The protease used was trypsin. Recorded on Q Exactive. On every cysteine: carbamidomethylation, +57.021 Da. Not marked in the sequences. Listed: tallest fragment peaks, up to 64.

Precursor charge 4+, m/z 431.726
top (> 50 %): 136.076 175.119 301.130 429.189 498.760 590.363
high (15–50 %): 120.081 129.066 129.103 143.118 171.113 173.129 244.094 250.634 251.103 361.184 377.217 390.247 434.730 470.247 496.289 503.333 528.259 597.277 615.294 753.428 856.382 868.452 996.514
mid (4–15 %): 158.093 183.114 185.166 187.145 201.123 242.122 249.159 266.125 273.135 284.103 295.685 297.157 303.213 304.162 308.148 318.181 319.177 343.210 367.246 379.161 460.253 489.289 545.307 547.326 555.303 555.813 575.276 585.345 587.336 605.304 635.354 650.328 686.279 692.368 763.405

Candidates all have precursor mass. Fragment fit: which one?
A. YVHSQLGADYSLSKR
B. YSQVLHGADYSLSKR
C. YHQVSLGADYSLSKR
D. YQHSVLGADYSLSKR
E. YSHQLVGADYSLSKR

C
Totals of matched b and y ions: 16 for A, 15 for B, 19 for C, 17 for D and 14 for E.

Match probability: 0.99
Peak identities: 129.066 (internal-GA), 136.076 (imm Y), 143.118 (internal-LG-CO), 158.093 (y1-NH3), 171.113 (internal-LG), 173.129 (internal-SL-CO), 175.119 (y1), 183.114 (internal-SL-H2O), 201.123 (internal-SL), 244.094 (internal-GAD), 251.103 (internal-YS), 266.125 (internal-HQ), 273.135 (a2), 295.685 (y5++), 301.130 (b2), 303.213 (y2), 308.148 (b5++), 377.217 (y6++), 390.247 (y3), 429.189 (b3), 434.730 (y7++), 470.247 (y8++), 498.760 (y9++), 503.333 (y4), 528.259 (b4), 555.303 (y10++), 590.363 (y5), 597.277 (b5-H2O), 615.294 (b5), 753.428 (y6), 868.452 (y7), 996.514 (y9)